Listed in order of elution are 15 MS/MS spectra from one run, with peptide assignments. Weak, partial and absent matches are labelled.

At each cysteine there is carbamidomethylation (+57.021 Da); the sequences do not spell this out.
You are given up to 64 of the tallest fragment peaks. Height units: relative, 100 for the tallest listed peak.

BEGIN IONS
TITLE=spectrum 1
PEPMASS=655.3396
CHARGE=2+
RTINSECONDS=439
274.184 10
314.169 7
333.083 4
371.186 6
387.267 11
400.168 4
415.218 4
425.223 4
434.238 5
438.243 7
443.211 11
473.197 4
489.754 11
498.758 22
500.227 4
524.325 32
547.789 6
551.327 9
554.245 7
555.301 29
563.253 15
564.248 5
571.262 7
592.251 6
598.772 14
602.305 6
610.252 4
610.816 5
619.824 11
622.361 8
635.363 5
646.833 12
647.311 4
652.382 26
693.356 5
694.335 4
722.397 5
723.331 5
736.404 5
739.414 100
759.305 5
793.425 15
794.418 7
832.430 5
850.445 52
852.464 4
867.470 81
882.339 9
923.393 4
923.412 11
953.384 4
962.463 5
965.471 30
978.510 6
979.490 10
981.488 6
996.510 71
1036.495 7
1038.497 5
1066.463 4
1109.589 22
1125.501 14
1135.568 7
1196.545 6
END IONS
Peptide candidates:
#1 AEIEQSQHIVR - 0.99
Theoretical neutral mass: 1308.6786 Da
Explained intensity: 69%
Bond coverage: 10 of 10
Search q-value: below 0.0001
Neutral mass: 1308.665 Da
Residues the ladder does not order: none
Peak annotations: 274.184 = y2 | 387.267 = y3 | 524.325 = y4 | 652.382 = y5 | 739.414 = y6 | 867.470 = y7 | 434.238 = y7^2+ | 996.510 = y8 | 498.758 = y8^2+ | 1109.589 = y9 | 555.301 = y9^2+ | 619.824 = y10^2+ | 314.169 = b3 | 443.211 = b4 | 571.262 = b5 | 923.412 = b8 | 1036.495 = b9 | 1135.568 = b10 | 850.445 = y7-NH3 | 978.510 = y8-H2O | 979.490 = y8-NH3 | 489.754 = y8-H2O^2+ | 610.816 = y10-H2O^2+ | 554.245 = b5-NH3 | 371.186 = internal IEQ | 473.197 = internal EQSQ | 500.227 = internal EIEQ

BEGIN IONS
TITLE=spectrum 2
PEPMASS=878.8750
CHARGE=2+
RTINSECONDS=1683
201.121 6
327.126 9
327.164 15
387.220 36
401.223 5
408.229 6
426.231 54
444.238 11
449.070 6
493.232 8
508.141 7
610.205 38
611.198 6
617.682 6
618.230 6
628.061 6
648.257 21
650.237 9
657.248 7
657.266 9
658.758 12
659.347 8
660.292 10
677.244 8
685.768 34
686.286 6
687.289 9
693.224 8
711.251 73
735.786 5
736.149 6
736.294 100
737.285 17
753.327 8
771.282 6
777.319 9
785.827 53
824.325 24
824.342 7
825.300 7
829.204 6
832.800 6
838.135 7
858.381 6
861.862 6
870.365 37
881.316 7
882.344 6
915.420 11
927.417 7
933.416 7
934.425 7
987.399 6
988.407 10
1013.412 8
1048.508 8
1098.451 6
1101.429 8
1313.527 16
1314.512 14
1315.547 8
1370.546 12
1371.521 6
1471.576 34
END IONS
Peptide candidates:
#1 SVVTGPDNYITCCDR - 0.99
Theoretical neutral mass: 1755.7556 Da
Explained intensity: 66%
Bond coverage: 9 of 14
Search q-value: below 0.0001
Neutral mass: 1755.735 Da
Residues the ladder does not order: S1-V2, P6-D7, C12-R15
Peak annotations: 610.205 = y4 | 711.251 = y5 | 824.342 = y6 | 987.399 = y7 | 1101.429 = y8 | 1313.527 = y10 | 657.266 = y10^2+ | 1370.546 = y11 | 685.768 = y11^2+ | 1471.576 = y12 | 736.294 = y12^2+ | 785.827 = y13^2+ | 387.220 = b4 | 444.238 = b5 | 933.416 = b9 | 648.257 = y10-H2O^2+ | 677.244 = y11-NH3^2+ | 777.319 = y13-NH3^2+ | 426.231 = b5-H2O | 753.327 = b8-NH3 | 915.420 = b9-H2O | 870.365 = parent-NH3^2+ | 201.121 = internal VT | 327.126 = internal PDN | 934.425 = b9 isotope

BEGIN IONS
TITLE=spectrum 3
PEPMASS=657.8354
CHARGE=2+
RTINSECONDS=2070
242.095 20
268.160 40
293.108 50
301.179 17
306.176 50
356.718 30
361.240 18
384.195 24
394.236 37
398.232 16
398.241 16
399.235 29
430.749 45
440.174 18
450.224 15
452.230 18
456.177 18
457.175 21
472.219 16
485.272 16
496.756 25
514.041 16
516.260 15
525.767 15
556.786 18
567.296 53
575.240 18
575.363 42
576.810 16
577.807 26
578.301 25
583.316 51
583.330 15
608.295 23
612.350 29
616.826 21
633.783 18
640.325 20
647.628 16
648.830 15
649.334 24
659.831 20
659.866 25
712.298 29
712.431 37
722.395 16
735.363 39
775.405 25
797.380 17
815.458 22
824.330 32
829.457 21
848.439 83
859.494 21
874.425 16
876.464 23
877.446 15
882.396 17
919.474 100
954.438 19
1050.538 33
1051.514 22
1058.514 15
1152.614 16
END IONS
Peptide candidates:
#1 YEYFHTLLTK - 0.90
Theoretical neutral mass: 1313.6656 Da
Explained intensity: 19%
Bond coverage: 5 of 9
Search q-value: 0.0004
Neutral mass: 1313.656 Da
Residues the ladder does not order: Y1-E2, T6-L7, L8-K10
Peak annotations: 361.240 = y3 | 575.363 = y5 | 712.431 = y6 | 356.718 = y6^2+ | 859.494 = y7 | 293.108 = b2 | 456.177 = b3 | 954.438 = b7 | 567.296 = y9-H2O^2+ | 648.830 = parent-H2O^2+ | 649.334 = parent-NH3^2+

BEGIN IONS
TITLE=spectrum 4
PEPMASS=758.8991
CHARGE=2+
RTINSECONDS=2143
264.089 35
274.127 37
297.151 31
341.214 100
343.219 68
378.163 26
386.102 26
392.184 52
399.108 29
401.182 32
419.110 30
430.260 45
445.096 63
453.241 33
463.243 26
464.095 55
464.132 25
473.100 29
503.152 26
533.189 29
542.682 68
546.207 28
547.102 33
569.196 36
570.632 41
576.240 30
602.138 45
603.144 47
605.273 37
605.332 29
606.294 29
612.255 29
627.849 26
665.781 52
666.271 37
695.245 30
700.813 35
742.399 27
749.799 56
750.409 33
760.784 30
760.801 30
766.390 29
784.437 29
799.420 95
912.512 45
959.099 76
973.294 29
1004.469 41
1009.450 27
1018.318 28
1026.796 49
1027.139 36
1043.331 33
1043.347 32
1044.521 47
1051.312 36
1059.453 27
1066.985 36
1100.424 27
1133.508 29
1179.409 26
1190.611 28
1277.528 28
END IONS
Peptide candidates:
#1 YVDLNLGPSQPSVK - 0.90
Theoretical neutral mass: 1515.7933 Da
Explained intensity: 10%
Bond coverage: 5 of 13
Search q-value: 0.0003
Neutral mass: 1515.784 Da
Residues the ladder does not order: Y1-D3, L4-N5, P8-Q10, P11-K14
Peak annotations: 430.260 = y4 | 742.399 = y7 | 799.420 = y8 | 912.512 = y9 | 378.163 = b3

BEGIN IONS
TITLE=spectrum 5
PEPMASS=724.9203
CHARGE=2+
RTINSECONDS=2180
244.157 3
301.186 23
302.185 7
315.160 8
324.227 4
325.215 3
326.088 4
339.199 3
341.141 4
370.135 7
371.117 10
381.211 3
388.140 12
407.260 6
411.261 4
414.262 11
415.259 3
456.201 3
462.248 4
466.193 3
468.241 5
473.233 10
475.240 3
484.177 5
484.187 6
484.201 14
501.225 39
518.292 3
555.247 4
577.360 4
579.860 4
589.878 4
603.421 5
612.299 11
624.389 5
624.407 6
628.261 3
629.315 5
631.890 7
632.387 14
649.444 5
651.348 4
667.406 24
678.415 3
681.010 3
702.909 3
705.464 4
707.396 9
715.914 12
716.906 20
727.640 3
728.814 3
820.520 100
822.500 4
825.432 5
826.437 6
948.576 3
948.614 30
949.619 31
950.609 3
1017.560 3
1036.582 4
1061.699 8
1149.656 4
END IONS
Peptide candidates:
#1 QGKTDVAKTLLFK - 0.75
#2 something unlisted - 0.25
Neutral mass: 1447.826 Da
Peak annotations: 407.260 = y3 | 820.520 = y7 | 632.387 = y11^2+ | 629.315 = b6 | 612.299 = b6-NH3 | 715.914 = parent-H2O^2+ | 301.186 = internal AKT

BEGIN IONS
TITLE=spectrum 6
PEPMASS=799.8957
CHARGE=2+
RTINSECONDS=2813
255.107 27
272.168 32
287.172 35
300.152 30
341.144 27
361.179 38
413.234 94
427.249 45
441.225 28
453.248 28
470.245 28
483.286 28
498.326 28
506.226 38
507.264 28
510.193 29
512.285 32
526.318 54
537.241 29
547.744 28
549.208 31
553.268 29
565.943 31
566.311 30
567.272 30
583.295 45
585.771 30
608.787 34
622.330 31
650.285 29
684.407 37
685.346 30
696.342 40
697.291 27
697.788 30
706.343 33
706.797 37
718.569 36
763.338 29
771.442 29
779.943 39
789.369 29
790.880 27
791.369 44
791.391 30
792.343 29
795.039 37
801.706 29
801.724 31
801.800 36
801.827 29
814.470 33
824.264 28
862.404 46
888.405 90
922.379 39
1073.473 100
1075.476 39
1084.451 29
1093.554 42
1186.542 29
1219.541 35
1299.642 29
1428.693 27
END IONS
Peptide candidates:
#1 VAELINASYFENTK - 0.90
Theoretical neutral mass: 1597.7988 Da
Explained intensity: 26%
Bond coverage: 5 of 13
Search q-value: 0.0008
Neutral mass: 1597.777 Da
Residues the ladder does not order: V1-A2, N6-A7, S8-K14
Peak annotations: 888.405 = y7 | 1073.473 = y9 | 537.241 = y9^2+ | 1299.642 = y11 | 1428.693 = y12 | 300.152 = b3 | 413.234 = b4 | 526.318 = b5 | 706.343 = y12-NH3^2+ | 498.326 = a5 | 791.391 = parent-NH3^2+ | 427.249 = internal AELI

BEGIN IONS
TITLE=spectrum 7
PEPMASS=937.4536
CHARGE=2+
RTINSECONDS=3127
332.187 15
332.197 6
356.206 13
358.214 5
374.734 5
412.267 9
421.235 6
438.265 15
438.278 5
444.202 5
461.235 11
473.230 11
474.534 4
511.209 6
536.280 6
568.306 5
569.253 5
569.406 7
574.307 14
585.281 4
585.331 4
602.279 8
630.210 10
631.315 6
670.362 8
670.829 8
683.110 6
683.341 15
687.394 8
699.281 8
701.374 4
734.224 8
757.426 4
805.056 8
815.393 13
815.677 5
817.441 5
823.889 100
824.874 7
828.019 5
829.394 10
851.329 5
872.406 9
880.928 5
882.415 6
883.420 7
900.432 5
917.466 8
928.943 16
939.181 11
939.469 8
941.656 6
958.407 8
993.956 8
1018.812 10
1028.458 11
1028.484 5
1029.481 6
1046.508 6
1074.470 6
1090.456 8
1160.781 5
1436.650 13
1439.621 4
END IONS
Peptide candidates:
#1 INPIFDENDELIENAK - 0.99
Theoretical neutral mass: 1872.9105 Da
Explained intensity: 48%
Bond coverage: 9 of 15
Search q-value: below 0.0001
Neutral mass: 1872.893 Da
Residues the ladder does not order: P3-I4, D6-E7, N8-E10, N14-K16
Peak annotations: 332.197 = y3 | 461.235 = y4 | 574.307 = y5 | 687.394 = y6 | 1436.650 = y12 | 823.889 = y14^2+ | 880.928 = y15^2+ | 438.265 = b4 | 585.331 = b5 | 829.394 = b7 | 444.202 = y4-NH3 | 670.362 = y6-NH3 | 1028.484 = y9-NH3 | 815.393 = y14-NH3^2+ | 872.406 = y15-NH3^2+ | 421.235 = b4-NH3 | 568.306 = b5-NH3 | 683.341 = b6-NH3 | 928.943 = parent-NH3^2+ | 602.279 = internal PIFDE | 1029.481 = y9-NH3 isotope

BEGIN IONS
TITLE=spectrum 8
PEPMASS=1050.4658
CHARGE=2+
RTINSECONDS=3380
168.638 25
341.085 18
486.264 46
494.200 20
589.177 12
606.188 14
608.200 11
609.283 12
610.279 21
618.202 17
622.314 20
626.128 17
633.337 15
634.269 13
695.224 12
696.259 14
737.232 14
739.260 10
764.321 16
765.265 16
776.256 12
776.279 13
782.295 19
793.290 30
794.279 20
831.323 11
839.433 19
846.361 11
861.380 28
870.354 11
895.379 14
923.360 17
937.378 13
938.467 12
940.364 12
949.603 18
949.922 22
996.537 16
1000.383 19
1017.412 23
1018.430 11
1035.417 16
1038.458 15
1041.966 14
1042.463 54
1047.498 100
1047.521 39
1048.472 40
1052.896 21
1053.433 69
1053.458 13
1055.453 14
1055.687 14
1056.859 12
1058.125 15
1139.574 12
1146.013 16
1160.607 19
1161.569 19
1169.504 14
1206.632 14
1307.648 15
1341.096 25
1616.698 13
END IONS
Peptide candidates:
#1 GTCQCSVFLPDTTFPVDR - 0.90
Theoretical neutral mass: 2098.9452 Da
Explained intensity: 18%
Bond coverage: 5 of 17
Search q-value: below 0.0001
Neutral mass: 2098.917 Da
Residues the ladder does not order: G1-V7, P10-T13, P15-R18
Peak annotations: 486.264 = y4 | 633.337 = y5 | 1047.521 = y9 | 1160.607 = y10 | 1307.648 = y11 | 793.290 = b7 | 940.364 = b8 | 1053.458 = b9 | 589.177 = b5-H2O | 776.279 = b7-NH3 | 1041.966 = parent-NH3^2+

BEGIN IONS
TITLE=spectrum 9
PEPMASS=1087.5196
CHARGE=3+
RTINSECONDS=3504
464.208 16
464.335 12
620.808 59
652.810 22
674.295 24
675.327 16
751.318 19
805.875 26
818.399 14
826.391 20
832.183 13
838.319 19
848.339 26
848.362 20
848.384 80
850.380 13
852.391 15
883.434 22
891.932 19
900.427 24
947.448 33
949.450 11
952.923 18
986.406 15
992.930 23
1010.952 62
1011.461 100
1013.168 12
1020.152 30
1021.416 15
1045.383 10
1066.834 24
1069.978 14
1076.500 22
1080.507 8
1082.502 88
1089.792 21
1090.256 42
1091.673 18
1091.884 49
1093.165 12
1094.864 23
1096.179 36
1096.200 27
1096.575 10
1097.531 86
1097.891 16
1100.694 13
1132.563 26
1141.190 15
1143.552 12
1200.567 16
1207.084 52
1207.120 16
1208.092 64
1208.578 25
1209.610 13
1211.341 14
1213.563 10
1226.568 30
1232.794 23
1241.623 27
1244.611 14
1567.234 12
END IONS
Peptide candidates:
#1 RDAQSFLEAAGTTNFPANEPPVVPDESCLK - 0.60
#2 something unlisted - 0.40
Neutral mass: 3259.537 Da
Peak annotations: 751.318 = y6 | 848.384 = y7 | 1143.552 = y10 | 620.808 = y11^2+ | 826.391 = y15^2+ | 818.399 = b7 | 947.448 = b8 | 1010.952 = b19^2+ | 1207.084 = b23^2+ | 1213.563 = y23-NH3^2+ | 464.208 = internal TTNF | 1011.461 = b19^2+ isotope

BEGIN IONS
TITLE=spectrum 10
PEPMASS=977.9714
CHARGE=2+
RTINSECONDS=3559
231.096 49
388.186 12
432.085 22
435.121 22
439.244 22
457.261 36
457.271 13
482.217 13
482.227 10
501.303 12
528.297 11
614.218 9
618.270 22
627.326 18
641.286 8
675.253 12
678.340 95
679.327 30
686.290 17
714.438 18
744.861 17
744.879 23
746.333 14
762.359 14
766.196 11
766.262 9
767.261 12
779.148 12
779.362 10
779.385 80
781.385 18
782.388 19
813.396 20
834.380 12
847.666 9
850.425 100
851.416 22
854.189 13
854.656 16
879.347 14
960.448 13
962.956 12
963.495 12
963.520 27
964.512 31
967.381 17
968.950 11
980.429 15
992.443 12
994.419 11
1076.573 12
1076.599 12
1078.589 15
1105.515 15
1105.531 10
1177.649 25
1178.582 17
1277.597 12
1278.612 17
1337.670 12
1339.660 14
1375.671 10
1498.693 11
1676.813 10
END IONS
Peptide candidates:
#1 TEIICCTLIATPVGYDK picked at isotope +1 - 0.90
Theoretical neutral mass: 1952.9587 Da
Explained intensity: 38%
Bond coverage: 10 of 16
Neutral mass: 1953.928 Da (M+1 peak)
Residues the ladder does not order: T1-E2, P12-V13, G14-K17
Peak annotations: 482.227 = y4 | 678.340 = y6 | 779.385 = y7 | 850.425 = y8 | 963.520 = y9 | 1076.599 = y10 | 1177.649 = y11 | 1337.670 = y12 | 231.096 = b2 | 457.261 = b4 | 762.359 = y7-NH3 | 968.950 = parent-NH3^2+

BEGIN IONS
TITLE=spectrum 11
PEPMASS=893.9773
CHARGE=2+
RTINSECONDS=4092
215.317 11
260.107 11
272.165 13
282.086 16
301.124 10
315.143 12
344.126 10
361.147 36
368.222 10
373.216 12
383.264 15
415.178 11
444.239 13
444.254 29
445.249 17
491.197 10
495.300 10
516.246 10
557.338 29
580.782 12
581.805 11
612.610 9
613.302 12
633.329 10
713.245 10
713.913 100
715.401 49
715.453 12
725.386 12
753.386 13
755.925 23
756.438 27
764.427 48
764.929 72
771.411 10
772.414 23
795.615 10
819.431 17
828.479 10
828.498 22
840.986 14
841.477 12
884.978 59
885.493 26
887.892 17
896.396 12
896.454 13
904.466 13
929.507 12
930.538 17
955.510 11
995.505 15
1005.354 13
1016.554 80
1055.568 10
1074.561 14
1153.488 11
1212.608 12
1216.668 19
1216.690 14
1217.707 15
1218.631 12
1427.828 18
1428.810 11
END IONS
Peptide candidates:
#1 MQTPISLSTLSAIATPR - 0.99
Theoretical neutral mass: 1785.9659 Da
Explained intensity: 53%
Bond coverage: 10 of 16
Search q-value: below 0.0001
Neutral mass: 1785.940 Da
Residues the ladder does not order: P4-I5, S6-L7, S8-T9, S11-A12, T15-R17
Peak annotations: 373.216 = y3 | 444.254 = y4 | 557.338 = y5 | 715.401 = y7 | 828.498 = y8 | 1016.554 = y10 | 1216.690 = y12 | 713.913 = y14^2+ | 764.427 = y15^2+ | 828.479 = y16^2+ | 260.107 = b2 | 361.147 = b3 | 771.411 = b7 | 755.925 = y15-NH3^2+ | 344.126 = b3-NH3 | 753.386 = b7-H2O | 1212.608 = b12-H2O | 884.978 = parent-H2O^2+ | 885.493 = parent-NH3^2+ | 764.929 = y15^2+ isotope

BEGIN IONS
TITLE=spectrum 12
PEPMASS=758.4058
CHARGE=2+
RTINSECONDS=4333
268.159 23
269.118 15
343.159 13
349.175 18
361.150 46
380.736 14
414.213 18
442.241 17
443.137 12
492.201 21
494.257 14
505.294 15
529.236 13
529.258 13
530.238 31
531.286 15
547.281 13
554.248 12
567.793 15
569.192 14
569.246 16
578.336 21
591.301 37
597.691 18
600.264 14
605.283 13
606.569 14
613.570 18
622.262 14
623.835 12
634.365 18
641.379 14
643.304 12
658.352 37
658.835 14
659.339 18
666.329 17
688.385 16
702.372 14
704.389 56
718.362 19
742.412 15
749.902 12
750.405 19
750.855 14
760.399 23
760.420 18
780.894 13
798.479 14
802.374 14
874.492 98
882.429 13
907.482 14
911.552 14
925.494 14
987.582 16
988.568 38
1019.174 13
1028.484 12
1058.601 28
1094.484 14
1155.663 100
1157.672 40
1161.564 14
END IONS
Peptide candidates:
#1 SLCPALGLLSSLER - 0.99
Theoretical neutral mass: 1514.8127 Da
Explained intensity: 36%
Bond coverage: 7 of 13
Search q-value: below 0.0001
Neutral mass: 1514.797 Da
Residues the ladder does not order: S1-L2, G7-L8, S10-R14
Peak annotations: 591.301 = y5 | 704.389 = y6 | 874.492 = y8 | 987.582 = y9 | 1058.601 = y10 | 1155.663 = y11 | 578.336 = y11^2+ | 658.352 = y12^2+ | 361.150 = b3 | 529.236 = b5 | 749.902 = parent-NH3^2+ | 750.405 = parent-NH3^2+ isotope

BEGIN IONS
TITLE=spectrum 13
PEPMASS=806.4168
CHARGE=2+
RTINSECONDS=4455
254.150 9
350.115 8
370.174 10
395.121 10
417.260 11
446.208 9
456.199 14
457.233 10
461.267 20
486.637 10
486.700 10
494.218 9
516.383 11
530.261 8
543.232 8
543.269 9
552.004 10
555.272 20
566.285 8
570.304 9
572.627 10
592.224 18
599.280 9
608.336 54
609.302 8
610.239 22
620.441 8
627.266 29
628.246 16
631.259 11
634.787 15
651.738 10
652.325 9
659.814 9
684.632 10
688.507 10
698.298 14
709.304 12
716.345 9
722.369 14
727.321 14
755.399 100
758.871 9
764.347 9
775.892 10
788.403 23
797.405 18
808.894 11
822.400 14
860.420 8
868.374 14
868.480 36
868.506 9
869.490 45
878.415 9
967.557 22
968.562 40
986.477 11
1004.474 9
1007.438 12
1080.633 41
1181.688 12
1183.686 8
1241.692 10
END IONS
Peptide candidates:
#1 GNSDGTLVLFFSNLK - 0.99
Theoretical neutral mass: 1610.8304 Da
Explained intensity: 38%
Bond coverage: 7 of 14
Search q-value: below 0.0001
Neutral mass: 1610.819 Da
Residues the ladder does not order: G1-G5, S12-K15
Peak annotations: 461.267 = y4 | 608.336 = y5 | 755.399 = y6 | 868.480 = y7 | 967.557 = y8 | 1080.633 = y9 | 1181.688 = y10 | 1004.474 = b10 | 627.266 = b7-H2O | 628.246 = b7-NH3 | 727.321 = b8-NH3 | 986.477 = b10-H2O | 797.405 = parent-H2O^2+

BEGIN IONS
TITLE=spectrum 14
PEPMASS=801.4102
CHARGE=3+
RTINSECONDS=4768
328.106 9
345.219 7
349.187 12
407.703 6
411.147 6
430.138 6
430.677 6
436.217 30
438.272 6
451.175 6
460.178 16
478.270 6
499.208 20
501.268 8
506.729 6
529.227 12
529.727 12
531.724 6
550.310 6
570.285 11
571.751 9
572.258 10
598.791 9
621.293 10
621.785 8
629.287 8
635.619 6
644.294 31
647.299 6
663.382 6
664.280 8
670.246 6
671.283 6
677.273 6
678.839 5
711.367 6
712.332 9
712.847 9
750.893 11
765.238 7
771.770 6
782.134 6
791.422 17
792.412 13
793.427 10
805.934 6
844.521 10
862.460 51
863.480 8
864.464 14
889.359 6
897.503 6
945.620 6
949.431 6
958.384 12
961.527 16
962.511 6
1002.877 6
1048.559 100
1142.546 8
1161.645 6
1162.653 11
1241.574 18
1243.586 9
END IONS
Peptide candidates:
#1 LAPASGM[Oxidation]PTGENVISVAELISAMK - 0.90
Theoretical neutral mass: 2401.2233 Da
Explained intensity: 44%
Bond coverage: 8 of 23
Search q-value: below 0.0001
Neutral mass: 2401.209 Da
Residues the ladder does not order: L1-M7, P8-V13, E18-I20, A22-K24
Peak annotations: 349.187 = y3 | 436.217 = y4 | 791.422 = y7 | 862.460 = y8 | 961.527 = y9 | 1048.559 = y10 | 1161.645 = y11 | 644.294 = b7 | 1241.574 = b13 | 460.178 = internal PASGM[Oxidation] | 499.208 = internal PTGEN

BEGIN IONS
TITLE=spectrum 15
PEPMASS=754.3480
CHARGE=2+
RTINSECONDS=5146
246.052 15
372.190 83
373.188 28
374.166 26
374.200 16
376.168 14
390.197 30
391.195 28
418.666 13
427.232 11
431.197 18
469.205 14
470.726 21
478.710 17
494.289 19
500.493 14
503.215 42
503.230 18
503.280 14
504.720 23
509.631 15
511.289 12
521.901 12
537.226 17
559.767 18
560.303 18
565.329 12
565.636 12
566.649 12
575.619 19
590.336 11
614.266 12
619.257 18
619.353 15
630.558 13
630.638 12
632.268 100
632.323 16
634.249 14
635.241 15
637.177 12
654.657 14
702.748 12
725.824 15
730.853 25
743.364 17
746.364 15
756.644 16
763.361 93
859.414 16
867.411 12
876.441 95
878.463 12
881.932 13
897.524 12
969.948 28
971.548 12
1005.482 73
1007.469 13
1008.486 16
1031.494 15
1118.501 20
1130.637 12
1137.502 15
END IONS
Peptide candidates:
#1 [Gln->pyro-Glu]-QFLMEIMEINEK - 0.90
Theoretical neutral mass: 1506.7098 Da
Explained intensity: 43%
Bond coverage: 7 of 11
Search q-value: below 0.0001
Neutral mass: 1506.681 Da
Residues the ladder does not order: Q1-L3, N10-K12
Peak annotations: 390.197 = y3 | 503.280 = y4 | 632.323 = y5 | 763.361 = y6 | 876.441 = y7 | 1005.482 = y8 | 372.190 = b3 | 503.230 = b4 | 632.268 = b5 | 859.414 = y7-NH3 | 559.767 = y9-H2O^2+ | 614.266 = b5-H2O | 503.215 = internal EIME

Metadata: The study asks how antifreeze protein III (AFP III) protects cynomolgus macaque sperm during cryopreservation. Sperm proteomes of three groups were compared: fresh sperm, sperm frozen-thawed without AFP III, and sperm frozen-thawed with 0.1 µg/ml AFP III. Washed sperm were sonicated in lysis buffer, and protein was quantified by BCA and digested with trypsin. Peptides were separated on a 25 cm C18 column with a nanoElute UHPLC and analysed label-free on a timsTOF Pro in PASEF mode. Sample details: organism: Macaca fascicularis; material: sperm. Protease: trypsin. The measurements were made on timsTOF Pro.